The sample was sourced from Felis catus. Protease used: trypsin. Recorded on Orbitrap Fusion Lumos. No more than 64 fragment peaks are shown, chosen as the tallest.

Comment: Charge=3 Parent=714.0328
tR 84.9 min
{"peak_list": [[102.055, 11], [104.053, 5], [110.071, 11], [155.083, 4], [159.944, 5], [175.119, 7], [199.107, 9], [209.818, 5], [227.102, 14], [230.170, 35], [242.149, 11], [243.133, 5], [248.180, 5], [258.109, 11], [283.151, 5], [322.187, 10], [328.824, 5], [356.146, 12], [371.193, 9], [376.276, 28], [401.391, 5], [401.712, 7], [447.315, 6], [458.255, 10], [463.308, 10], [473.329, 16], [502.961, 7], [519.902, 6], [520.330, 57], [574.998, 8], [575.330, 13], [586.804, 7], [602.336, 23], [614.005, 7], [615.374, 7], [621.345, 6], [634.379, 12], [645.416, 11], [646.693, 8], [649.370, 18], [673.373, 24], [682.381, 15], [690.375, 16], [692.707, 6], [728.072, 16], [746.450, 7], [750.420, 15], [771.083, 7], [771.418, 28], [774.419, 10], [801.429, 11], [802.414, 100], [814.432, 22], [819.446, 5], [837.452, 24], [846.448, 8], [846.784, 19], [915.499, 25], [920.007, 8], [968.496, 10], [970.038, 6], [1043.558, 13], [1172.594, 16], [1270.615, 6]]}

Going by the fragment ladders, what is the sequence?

For the precursor at m/z 714.0328 in charge state 3+, the neutral mass is 2139.077 Da.

We read the y series from the C-terminus, starting from water plus a proton (19.018):
y1 376.276: +357.258 = K(+229.16)
y2 463.308: +87.032 = S
y3 520.330: +57.022 = G
y4 649.370: +129.040 = E
y5 750.420: +101.050 = T
y6 837.452: +87.032 = S
y7 968.496: +131.044 = M
Step from the final y ion to the whole peptide (MH+): 1171.59 = a gap that this step does not resolve

b ions: N-terminus first, starting mass one proton (1.007):
b? 602.336: +601.329 = a gap consistent with W + W, after taking off the terminal +229.16
b? 673.373: +71.037 = A
b? 802.414: +129.041 = E
b? 915.499: +113.085 = L/I
b? 1043.558: +128.059 = Q
b? 1172.594: +129.036 = E

What the steps support is [601.329]AELQEMSTEGSK[+229.1629]; they leave the rest open. Leu and Ile weigh the same, so both are written L.

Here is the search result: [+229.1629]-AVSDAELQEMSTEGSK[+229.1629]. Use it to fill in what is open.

[+229.1629]-AVSD weighs 601.327, for the gap of 601.329.
The whole peptide comes to 2139.077 Da, against 2139.077 measured.

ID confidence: 99%
Identified fragments: y1 +K[+229.1629] (376.276), y2 +S (463.308), y3 +G (520.330), y4 +E (649.370), y5 +T (750.420), y6 +S (837.452), y7 +M (968.496), b4 (602.336), b5 +A (673.373), b6 +E (802.414), b7 +L (915.499), b8 +Q (1043.558), b9 +E (1172.594), y6-H2O (819.446), a6 (774.419), LQ internal (242.149), EL internal (243.133), QE internal (258.109), ELQ internal (371.193), immonium E (102.055), immonium M (104.053), whole tag (230.170)